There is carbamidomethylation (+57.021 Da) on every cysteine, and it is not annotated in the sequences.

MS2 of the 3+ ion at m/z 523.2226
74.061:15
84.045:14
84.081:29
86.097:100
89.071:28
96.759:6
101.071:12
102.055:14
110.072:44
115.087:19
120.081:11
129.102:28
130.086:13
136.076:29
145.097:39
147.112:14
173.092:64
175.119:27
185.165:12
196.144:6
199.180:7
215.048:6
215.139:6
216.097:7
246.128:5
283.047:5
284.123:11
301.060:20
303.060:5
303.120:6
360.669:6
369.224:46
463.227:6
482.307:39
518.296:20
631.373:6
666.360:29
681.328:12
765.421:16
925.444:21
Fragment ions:
  175.119 y1 +R
  681.328 y6
  925.444 y8 +PF
  463.227 y8^2+
  74.061 Imm-T
  110.072 Imm-H
  120.081 Imm-F
Sequence: ACNCHPFGTNSFR (confidence 0.90)
Theoretical neutral mass: 1566.6456 Da | Share of listed intensity explained: 17% | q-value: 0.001 | Order taken from the database: A1-H5, P6-F7, G8-F12

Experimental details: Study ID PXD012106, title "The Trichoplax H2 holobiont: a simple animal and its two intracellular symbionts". The sample was prepared from Trichoplax sp. H2. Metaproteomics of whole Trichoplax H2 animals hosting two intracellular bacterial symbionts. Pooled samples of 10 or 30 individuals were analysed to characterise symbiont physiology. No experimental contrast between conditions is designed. Recorded for this sample: material: whole animals. Digestion protease: trypsin. Measured on Q Exactive (HCD).